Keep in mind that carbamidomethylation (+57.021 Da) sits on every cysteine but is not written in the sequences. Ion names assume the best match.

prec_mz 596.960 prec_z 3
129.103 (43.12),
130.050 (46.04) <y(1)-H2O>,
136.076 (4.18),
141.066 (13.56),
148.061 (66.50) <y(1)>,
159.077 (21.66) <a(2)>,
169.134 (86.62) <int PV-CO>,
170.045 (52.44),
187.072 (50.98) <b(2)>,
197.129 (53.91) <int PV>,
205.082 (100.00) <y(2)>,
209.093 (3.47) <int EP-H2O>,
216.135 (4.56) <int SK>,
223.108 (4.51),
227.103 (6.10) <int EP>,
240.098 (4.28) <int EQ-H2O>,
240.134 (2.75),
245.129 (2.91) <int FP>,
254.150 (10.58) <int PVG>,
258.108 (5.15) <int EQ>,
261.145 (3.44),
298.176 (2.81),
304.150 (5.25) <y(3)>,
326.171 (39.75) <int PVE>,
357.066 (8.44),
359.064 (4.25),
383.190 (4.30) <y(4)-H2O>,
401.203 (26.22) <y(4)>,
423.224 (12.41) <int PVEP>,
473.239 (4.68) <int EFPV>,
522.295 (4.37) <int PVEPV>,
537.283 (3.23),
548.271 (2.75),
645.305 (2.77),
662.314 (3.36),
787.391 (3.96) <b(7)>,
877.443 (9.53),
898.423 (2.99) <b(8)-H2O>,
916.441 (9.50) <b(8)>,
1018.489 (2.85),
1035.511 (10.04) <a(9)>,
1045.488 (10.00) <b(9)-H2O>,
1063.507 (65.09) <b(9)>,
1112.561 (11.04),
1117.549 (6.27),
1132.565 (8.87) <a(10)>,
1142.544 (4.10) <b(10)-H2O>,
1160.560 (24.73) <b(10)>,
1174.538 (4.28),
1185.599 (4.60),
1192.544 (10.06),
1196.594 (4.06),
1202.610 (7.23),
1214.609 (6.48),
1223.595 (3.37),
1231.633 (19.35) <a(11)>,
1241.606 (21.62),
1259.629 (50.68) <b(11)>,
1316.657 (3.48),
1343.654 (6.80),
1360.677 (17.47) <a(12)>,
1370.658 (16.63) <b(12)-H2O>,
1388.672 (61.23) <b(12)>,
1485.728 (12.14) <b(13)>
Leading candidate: GESKKEQEFPVEPVGE
Confidence in the match: near certain
Modifications: none
Formula: C78H121N19O29
Calculated mass: 1787.8578 Da
Backbone bonds with an ion: 10 of 15
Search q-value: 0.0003
Protein match: Rho-associated protein kinase 2 (ROCK2, O75116)
Taxon: Homo sapiens
Precursor neutral mass: 1787.858 Da
Order not shown by the fragments: G1-E2, S3-Q7

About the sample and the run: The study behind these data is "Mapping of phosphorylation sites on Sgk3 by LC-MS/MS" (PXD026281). The biological material was derived from Homo sapiens. Sample details: strain: HEK 293T cells (expression host); material: purified recombinant Sgk3 protein; extract: GluC digest. Enzymatic digestion was performed using Glu-C. Instrument used: Q Exactive. The peak lists were processed by MaxQuant, which moves fragments of known charge to their 1+ m/z.